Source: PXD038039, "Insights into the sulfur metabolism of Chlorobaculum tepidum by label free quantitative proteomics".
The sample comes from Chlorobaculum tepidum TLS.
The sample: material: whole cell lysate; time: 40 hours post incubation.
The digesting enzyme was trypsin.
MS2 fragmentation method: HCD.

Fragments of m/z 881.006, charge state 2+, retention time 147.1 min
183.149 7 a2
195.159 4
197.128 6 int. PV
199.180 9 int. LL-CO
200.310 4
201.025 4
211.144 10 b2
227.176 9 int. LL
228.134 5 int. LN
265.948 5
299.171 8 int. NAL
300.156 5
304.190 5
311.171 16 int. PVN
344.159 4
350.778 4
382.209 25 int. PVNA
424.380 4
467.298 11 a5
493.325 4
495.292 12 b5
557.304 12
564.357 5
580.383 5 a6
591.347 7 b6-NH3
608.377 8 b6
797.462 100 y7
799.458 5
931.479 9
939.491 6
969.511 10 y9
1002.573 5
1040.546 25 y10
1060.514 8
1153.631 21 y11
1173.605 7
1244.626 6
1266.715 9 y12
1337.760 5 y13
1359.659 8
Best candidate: IPVNALLAGDPQAVLNR
ID confidence: 90%
Other contenders: none close
Elemental formula: C78H133N23O23
Calculated mass: 1759.9945 Da
Bond coverage: 7 of 16
Source protein: o-succinylbenzoate synthase (menC, Q8KBE1)
Location: 128-144
Protein's organism: Chlorobaculum tepidum
Stretches of unproven order: I1-P2, V3-N4, G9-D10, P11-R17